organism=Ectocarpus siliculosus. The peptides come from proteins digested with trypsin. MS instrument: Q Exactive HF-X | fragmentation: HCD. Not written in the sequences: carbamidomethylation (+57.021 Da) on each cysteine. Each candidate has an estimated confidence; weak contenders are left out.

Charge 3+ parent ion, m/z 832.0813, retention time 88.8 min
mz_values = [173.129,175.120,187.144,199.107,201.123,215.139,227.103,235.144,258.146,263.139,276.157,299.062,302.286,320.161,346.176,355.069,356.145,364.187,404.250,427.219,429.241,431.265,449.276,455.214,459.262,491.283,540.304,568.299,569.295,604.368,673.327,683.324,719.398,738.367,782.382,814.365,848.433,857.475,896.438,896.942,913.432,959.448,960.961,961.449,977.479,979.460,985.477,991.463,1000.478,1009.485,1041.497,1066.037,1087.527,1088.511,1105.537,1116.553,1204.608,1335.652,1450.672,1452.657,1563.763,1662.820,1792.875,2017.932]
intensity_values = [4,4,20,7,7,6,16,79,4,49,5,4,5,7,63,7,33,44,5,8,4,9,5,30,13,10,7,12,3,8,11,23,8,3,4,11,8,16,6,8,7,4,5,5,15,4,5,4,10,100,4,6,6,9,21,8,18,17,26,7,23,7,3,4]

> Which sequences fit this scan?
YVTIPEEVLDMVQEEDLSKEK
Probability: 0.99

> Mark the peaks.
173.129 [internal-VT-CO], 187.144 [internal-TI-CO], 199.107 [internal-PE-CO], 201.123 [internal-VT], 215.139 [internal-TI], 227.103 [internal-PE], 235.144 [a2], 258.146 [y2-H2O], 263.139 [b2], 276.157 [y2], 346.176 [b3-H2O], 356.145 [internal-PEE], 364.187 [b3], 404.250 [y3], 455.214 [internal-PEEV], 459.262 [b4-H2O], 491.283 [y4], 568.299 [internal-PEEVL], 604.368 [y5], 683.324 [internal-PEEVLD], 719.398 [y6], 782.382 [y13++], 848.433 [y7], 896.438 [y15++], 896.942 [y15++ 13C], 960.961 [y16++], 977.479 [y8], 1000.478 [y17-H2O++], 1009.485 [y17++], 1066.037 [y18++], 1087.527 [y9-H2O], 1088.511 [y9-NH3], 1105.537 [y9], 1116.553 [y19++], 1204.608 [y10], 1335.652 [y11], 1450.672 [y12], 1563.763 [y13], 1662.820 [y14]

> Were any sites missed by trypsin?
Yes; the enzyme missed 1, after K19.

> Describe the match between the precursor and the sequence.
The m/z should be 832.0805 in theory, so the error is +1.0 ppm.

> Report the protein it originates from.
U6 snRNA-associated Sm-like protein LSm4 (LSm4, D7G8J7), residues 68 to 88.